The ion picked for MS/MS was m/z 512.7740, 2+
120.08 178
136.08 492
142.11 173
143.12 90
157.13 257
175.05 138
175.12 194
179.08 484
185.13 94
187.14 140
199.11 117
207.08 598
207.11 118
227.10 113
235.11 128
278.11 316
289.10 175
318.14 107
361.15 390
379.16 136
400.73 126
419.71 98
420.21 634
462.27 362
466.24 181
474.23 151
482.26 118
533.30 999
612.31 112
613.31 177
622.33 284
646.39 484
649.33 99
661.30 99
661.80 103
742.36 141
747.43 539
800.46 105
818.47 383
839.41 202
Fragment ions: y1+ 175.12; y4+ 462.27; y5+ 533.30; y6+ 646.39; y7+ 747.43; y8+ 818.47; b1+ 207.08; b2+ 278.11; b3+ 379.16; y8-H2O+ 800.46; y8-H2O++ 400.73; b3-H2O+ 361.15; b4-H2O+ 474.23; a1+ 179.08; internal LA-CO 157.13; internal LA 185.13; Imm-Y 136.08
Candidate peptides:
1) (carb)-YATLATVSR, 99%
Mods: carbamylation on the N-terminus
Molecular formula: C44H73N13O15
Precursor mass error: -1.4 ppm
Matched intensity: 62%
Bond coverage: 6 of 8
Organism: Homo sapiens

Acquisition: Material from Homo sapiens was analysed. The sample: material: cell line; strain: 59M. The protein sample was treated with trypsin for digestion. Fragmentation was carried out by HCD.